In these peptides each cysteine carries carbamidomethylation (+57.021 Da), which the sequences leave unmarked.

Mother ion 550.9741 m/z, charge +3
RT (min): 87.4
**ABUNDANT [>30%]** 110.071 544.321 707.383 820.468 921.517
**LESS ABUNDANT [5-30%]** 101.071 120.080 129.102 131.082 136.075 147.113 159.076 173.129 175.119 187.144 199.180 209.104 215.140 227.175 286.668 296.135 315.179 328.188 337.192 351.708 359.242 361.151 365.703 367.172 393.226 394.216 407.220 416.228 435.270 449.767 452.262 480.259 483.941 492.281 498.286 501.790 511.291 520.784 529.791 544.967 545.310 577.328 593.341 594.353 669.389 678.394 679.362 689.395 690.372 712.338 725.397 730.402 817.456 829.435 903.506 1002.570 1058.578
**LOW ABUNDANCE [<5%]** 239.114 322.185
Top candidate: TGHALLHTLYGQALR (firm)
Modifications: none
Error: +0.2 ppm
Share of listed intensity explained: 74%
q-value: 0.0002
Source protein: Succinate dehydrogenase [ubiquinone] flavoprotein subunit, mitochondrial (SDH1, Q00711)
Taxon: Saccharomyces cerevisiae
Peak identities: immonium Q (101.071) | immonium H (110.071) | a2 (131.082) | immonium Y (136.075) | b2 (159.076) | y1 (175.119) | TL-CO internal (187.144) | LL-CO internal (199.180) | HA internal (209.104) | TL internal (215.140) | LL internal (227.175) | HT internal (239.114) | b3 (296.135) | HAL internal (322.185) | y3 (359.242) | b7^2 (365.703) | b4 (367.172) | b8-H2O^2 (407.220) | b8^2 (416.228) | HALL internal (435.270) | y8-H2O^2 (452.262) | b5 (480.259) | y13^3 (498.286) | y9-H2O^2 (520.784) | y9^2 (529.791) | y5 (544.321) | prec-H2O^3 (544.967) | y10-H2O^2 (577.328) | b6 (593.341) | y12-H2O^2 (669.389) | y12^2 (678.394) | y6 (707.383) | b7 (730.402) | y7 (820.468) | y8-H2O (903.506) | y8 (921.517) | y9 (1058.578)

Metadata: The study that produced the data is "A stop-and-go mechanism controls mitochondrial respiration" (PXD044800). The biological source of the sample is Saccharomyces cerevisiae. Recorded for this sample: material: mitochondria. Digestion was done with trypsin. The instrument was Orbitrap Exploris 480.